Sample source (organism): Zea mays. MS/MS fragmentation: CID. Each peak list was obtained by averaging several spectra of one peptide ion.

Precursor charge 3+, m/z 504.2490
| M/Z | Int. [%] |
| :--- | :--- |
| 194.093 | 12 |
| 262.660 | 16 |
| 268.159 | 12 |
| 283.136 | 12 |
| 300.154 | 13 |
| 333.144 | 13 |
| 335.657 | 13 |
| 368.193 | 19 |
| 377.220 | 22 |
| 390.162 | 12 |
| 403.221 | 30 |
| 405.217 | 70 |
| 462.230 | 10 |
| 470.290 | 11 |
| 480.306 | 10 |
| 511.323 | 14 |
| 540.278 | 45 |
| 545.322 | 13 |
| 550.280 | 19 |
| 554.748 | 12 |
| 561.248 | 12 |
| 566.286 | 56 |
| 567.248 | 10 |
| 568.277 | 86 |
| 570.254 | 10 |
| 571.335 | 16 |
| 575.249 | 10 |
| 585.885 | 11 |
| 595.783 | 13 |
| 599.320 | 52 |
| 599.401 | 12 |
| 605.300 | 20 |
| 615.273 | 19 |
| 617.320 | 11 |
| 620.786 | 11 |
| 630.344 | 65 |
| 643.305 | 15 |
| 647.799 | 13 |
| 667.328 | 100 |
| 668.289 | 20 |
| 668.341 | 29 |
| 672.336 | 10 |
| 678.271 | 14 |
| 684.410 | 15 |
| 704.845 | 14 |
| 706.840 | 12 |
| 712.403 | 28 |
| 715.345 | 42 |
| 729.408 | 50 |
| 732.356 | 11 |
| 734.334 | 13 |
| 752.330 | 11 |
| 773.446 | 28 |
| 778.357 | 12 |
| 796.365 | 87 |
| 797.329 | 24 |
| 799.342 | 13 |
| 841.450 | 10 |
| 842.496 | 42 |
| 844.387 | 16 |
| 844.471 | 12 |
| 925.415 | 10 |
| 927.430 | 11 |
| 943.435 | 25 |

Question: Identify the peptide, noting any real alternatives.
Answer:
1. HAPVYFETYEVR: high

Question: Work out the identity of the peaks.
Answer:
268.16 → int. APV
377.22 → a4
403.22 → y3
405.22 → b4
540.28 → a5
554.75 → b9(2+)
566.29 → y4
568.28 → b5
643.31 → y10-NH3(2+)
667.33 → y5
668.34 → y5 iso1
715.35 → b6
778.36 → y6-H2O
796.37 → y6
844.39 → b7
925.42 → y7-H2O
927.43 → b8-H2O
943.44 → y7

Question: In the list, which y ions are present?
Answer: y3, y4, y5, y6 and y7.

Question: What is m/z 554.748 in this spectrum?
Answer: At m/z 554.748 the ion is b9(2+), which denotes the first 9 residues (HAPVYFETY), charge 2+.

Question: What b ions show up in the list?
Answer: b4, b5, b6, b7 and b9.